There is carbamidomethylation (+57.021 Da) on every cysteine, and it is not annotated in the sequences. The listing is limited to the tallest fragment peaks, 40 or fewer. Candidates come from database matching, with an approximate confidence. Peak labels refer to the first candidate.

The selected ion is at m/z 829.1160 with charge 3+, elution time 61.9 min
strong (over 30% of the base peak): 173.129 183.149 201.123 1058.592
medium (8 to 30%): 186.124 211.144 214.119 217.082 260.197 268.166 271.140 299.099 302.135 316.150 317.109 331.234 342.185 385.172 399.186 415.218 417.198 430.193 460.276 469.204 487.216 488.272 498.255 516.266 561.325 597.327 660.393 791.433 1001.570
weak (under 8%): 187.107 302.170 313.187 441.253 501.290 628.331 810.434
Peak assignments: 173.129 is a2 | 183.149 is int PL-CO | 186.124 is int VN-CO | 201.123 is b2 | 211.144 is int PL | 214.119 is int VN | 217.082 is int TD | 260.197 is y2 | 268.166 is int LGP | 271.140 is int NVG | 302.135 is int TEA | 302.170 is b3 | 313.187 is int VVN | 316.150 is int TDV | 317.109 is int GGSD | 331.234 is y3 | 342.185 is int PLM | 399.186 is b4-H2O | 415.218 is int TDVV | 417.198 is b4 | 441.253 is int PLMV | 460.276 is y4 | 488.272 is a5 | 498.255 is b5-H2O | 501.290 is y9 2+ | 516.266 is b5 | 561.325 is y5 | 597.327 is b6-H2O | 660.393 is y6 | 791.433 is y7 | 810.434 is b8-H2O | 1001.570 is y9 | 1058.592 is y10
Proposed peptide: SITDVVNVGIGGSDLGPLMVTEALK 99%
Error: +4.7 ppm; Explained intensity: 90%; Backbone bonds with an ion: 12 of 24; Neutral mass: 2484.326 Da

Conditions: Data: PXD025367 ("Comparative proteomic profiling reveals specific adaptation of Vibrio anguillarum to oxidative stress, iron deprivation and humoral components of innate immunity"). Conditions of this sample: organism: Vibrio anguillarum. The proteins underwent trypsin digestion. Fragmentation was carried out by HCD, with Q Exactive as the instrument.